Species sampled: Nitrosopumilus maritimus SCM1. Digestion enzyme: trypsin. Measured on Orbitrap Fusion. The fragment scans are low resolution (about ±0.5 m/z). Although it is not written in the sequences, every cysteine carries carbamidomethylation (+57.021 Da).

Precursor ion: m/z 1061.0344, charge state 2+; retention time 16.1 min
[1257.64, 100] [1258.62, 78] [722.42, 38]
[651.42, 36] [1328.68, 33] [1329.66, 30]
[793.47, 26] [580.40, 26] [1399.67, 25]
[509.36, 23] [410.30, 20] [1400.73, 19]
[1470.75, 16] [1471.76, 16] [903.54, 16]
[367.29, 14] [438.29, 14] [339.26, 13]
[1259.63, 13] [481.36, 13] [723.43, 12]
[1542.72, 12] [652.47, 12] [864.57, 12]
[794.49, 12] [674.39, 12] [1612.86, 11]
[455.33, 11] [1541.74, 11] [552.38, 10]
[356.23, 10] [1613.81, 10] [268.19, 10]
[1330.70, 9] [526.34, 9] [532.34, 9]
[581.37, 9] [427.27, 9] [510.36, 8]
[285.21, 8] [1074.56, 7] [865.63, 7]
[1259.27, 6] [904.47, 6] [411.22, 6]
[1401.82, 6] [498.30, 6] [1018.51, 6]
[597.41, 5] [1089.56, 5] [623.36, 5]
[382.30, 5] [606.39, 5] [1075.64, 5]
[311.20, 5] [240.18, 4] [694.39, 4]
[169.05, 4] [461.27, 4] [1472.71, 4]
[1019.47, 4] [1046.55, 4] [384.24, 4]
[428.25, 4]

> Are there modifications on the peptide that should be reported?
No, none to report.

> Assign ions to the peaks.
b3 240.18
a4 311.20
b4 339.26
a5 382.30
b5 410.30
b5+i 411.22
y5 461.27
a6 481.36
b6 509.36
b6+i 510.36
y6 532.34
a7 552.38
b7 580.40
b7+i 581.37
a8 623.36
b8 651.42
b8+i 652.47
y8 674.39
a9 694.39
b9 722.42
b9+i 723.43
b10 793.47
b10+i 794.49
b11 864.57
b11+i 865.63
y11 903.54
y11+i 904.47
y12 1018.51
y12+i 1019.47
y13 1089.56
y15 1257.64
y15+i 1258.62
y16 1328.68
y16+i 1329.66
y17 1399.67
y17+i 1400.73
y18 1470.75
y18+i 1471.76
y19 1541.74
y19+i 1542.72
y20 1612.86
y20+i 1613.81

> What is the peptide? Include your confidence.
  AAPVAVAAAAAPAADGGDAAAGGEAK (confident)

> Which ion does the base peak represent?
The peak at m/z 1257.64 is the ion y15, which here means the last 15 residues (PAADGGDAAAGGEAK), charge 1+.

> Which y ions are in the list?
y5, y6, y8, y11, y12, y13, y15, y16, y17, y18, y19 and y20.

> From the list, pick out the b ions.
b3, b4, b5, b6, b7, b8, b9, b10 and b11.

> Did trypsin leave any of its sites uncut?
Missed cleavages: none.